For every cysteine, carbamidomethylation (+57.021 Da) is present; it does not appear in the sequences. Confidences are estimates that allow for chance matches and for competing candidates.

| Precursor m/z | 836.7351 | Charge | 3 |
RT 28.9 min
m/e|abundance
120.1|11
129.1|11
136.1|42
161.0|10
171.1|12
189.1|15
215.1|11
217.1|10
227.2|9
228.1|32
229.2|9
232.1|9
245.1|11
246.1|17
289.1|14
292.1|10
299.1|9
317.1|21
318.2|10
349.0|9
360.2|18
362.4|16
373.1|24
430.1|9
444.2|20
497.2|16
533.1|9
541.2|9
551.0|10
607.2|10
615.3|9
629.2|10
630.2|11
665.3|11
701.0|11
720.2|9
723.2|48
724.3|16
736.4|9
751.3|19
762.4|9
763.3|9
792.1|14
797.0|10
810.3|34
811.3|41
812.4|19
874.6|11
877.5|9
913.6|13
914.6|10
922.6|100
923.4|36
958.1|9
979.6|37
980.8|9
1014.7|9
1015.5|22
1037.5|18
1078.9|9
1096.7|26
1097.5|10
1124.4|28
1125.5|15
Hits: {"STGAYANPFQAYLSNLSPEHGAGR": "99%"}
Mods: none; Calculated monoisotopic mass: 2507.1829 Da; Intensity explained: 60%; Bond coverage: 14 of 23; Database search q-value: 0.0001; Protein match: Isoform 2 of Proteasomal ubiquitin receptor ADRM1 homolog (Rpn13, Q7K2G1-2); Protein positions: 252-275; Precursor neutral mass: 2507.183 Da; Residues whose order the peaks leave open: S1-T2, Y5-A6, F9-A11, Y12-L13, S14-N15, P18-E19, G21-A22, G23-R24
Annotation:
232.1  y2
360.2  y4
497.2  y5
723.2  y7
362.4  y7(2+)
810.3  y8
923.4  y9
1124.4  y11
701.0  y13(2+)
922.6  y17(2+)
979.6  y18(2+)
1096.7  y20(2+)
189.1  b2
246.1  b3
317.1  b4
665.3  b7
762.4  b8
215.1  y2-17
171.1  b2-18
228.1  b3-18
299.1  b4-18
161.0  a2
289.1  a4
736.4  y14(2+) or b14(2+)
1037.5  y10 or b10
120.1  Imm-F
136.1  Imm-Y
724.3  y7 isotope
1125.5  y11 isotope

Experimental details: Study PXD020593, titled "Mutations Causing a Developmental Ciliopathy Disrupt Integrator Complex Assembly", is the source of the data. The study's record names Drosophila melanogaster and Homo sapiens. Experimental condition: strain: S2. The peptides come from proteins digested with trypsin. Note that the instrument was Orbitrap Fusion. MS2 resolution: low (0.5 m/z tolerance).